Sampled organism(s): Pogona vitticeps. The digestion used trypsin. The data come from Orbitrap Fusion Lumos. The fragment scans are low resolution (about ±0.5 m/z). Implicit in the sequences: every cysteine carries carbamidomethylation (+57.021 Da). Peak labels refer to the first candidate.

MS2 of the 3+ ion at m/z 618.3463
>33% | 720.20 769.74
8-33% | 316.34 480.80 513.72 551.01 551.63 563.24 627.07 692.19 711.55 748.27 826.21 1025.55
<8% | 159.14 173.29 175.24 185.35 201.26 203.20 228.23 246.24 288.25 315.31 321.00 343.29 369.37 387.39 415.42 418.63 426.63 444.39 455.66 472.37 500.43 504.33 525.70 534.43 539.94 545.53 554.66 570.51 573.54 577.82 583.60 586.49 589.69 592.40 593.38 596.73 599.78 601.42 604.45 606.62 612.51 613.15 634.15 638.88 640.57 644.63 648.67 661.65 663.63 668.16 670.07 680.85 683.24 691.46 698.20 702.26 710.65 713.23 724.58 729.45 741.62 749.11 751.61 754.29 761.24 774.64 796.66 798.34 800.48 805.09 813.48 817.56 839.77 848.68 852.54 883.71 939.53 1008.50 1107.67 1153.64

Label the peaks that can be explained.
640.57: y5
534.43: y9²⁺
563.24: y10²⁺
627.07: y11²⁺
691.46: y12²⁺
720.20: y13²⁺
769.74: y14²⁺
513.72: y14³⁺
826.21: y15²⁺
551.01: y15³⁺
203.20: b2
316.34: b3
415.42: b4
601.42: b6
612.51: prec-H2O³⁺

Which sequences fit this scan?
1. SDLVGEKGPTQTPVRLR (confidence 99%)